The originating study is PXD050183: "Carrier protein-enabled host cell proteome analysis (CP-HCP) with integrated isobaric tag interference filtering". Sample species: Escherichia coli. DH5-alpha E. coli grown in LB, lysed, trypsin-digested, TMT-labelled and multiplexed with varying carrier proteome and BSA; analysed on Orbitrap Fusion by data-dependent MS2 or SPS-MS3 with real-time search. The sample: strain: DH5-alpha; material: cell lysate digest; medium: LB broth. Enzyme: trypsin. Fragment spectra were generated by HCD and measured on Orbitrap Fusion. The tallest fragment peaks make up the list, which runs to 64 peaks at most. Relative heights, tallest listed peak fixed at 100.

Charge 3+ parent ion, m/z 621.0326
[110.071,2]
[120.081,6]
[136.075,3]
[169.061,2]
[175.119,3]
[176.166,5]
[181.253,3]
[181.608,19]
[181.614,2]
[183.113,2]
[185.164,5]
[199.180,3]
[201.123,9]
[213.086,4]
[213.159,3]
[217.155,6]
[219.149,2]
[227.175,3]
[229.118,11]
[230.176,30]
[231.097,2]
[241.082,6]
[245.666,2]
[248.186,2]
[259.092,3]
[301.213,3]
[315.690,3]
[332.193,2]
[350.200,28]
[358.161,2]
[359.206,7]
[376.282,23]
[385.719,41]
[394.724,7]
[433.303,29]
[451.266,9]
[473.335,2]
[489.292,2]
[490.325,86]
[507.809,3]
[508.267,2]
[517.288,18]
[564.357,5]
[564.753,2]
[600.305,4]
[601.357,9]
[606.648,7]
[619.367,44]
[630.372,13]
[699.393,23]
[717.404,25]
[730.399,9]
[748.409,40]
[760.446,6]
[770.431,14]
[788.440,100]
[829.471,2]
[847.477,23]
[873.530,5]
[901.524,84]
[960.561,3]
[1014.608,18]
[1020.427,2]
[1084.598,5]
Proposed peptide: [+229.1629]-ASEISALIVEEGGK[+229.1629], very high
Elemental formula: C76[13C]8H143N17[15N]2O27
Error: +8.0 ppm
Bond coverage: 12 of 13
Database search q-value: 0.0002
Source protein: Lactaldehyde dehydrogenase (aldA, P25553)
Species: Escherichia coli
Order not shown by the fragments: S2-E3
Marked peaks: 217.155 (y2++); 227.175 (internal-LI); 245.666 (y3++); 301.213 (b1+); 376.282 (y1+); 433.303 (y2+); 489.292 (a3+); 490.325 (y3+); 517.288 (b3+); 601.357 (y4-H2O+); 619.367 (y4+); 630.372 (b4+); 699.393 (b5-H2O+); 717.404 (b5+); 730.399 (y5-H2O+); 748.409 (y5+); 760.446 (a6+); 770.431 (b6-H2O+); 788.440 (b6+); 829.471 (y6-H2O+); 847.477 (y6+); 873.530 (a7+); 901.524 (b7+); 960.561 (y7+); 1014.608 (b8+)